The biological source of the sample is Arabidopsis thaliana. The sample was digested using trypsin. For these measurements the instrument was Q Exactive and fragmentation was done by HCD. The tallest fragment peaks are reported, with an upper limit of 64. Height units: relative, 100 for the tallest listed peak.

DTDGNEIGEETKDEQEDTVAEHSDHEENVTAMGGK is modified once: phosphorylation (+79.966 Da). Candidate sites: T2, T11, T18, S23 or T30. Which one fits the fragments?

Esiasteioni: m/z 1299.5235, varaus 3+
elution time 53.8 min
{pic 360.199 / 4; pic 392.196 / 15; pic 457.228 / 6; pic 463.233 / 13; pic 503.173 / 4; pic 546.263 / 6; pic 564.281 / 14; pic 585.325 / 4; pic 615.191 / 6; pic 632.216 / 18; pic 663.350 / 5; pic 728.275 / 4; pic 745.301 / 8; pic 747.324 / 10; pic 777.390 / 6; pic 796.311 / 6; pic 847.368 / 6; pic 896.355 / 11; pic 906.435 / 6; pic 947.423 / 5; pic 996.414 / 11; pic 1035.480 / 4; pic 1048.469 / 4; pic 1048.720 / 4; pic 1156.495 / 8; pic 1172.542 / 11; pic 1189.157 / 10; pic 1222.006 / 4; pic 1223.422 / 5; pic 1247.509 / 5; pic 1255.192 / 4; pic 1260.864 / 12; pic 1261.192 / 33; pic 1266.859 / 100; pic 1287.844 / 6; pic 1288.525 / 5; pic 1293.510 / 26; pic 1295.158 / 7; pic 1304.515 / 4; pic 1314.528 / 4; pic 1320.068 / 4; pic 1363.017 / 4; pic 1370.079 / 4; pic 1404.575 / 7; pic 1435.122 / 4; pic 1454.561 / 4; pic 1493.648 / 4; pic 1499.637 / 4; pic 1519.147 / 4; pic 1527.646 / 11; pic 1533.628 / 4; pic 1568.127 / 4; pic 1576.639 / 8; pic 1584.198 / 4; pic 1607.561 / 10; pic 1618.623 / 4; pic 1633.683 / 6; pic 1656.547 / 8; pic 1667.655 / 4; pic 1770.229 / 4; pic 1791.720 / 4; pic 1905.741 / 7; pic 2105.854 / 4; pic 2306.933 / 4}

The observation of y14^2 at 796.311, y16^2 at 896.355 and b19 at 2105.854 is consistent with S23 and inconsistent with T18. Ion evidence (y6 at 564.281, y8 at 777.390 and y11 at 1172.542) fits S23, not T30. A modification at S23 accounts for y16^2 at 896.355, y18^2 at 996.414 and b13 at 1404.575, whereas one at T11 does not. The modified site is S23, giving DTDGNEIGEETKDEQEDTVAEHS(ph)DHEENVTAMGGK.

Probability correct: 99%
Matched peaks:
* 392.20 = y4
* 463.23 = y5
* 503.17 = b5
* 564.28 = y6
* 615.19 = b6-NH3
* 632.22 = b6
* 663.35 = y7
* 728.28 = b7-NH3
* 745.30 = b7
* 747.32 = y14-H3PO4^2
* 777.39 = y8
* 796.31 = y14^2
* 847.37 = y16-H3PO4^2
* 896.36 = y16^2
* 906.44 = y9
* 947.42 = y18-H3PO4^2
* 996.41 = y18^2
* 1035.48 = y10
* 1172.54 = y11
* 1189.16 = y32^3
* 1222.01 = b22^2
* 1266.86 = parent-H3PO4^3
* 1293.51 = parent-H2O^3
* 1304.52 = y23^2
* 1363.02 = b24^2
* 1404.58 = b13
* 1454.56 = y13
* 1493.65 = y14-H3PO4
* 1527.65 = y28-H3PO4^2
* 1533.63 = b14
* 1568.13 = y28-NH3^2
* 1576.64 = y28^2
* 1584.20 = y29-H3PO4^2
* 1905.74 = b17
* 2105.85 = b19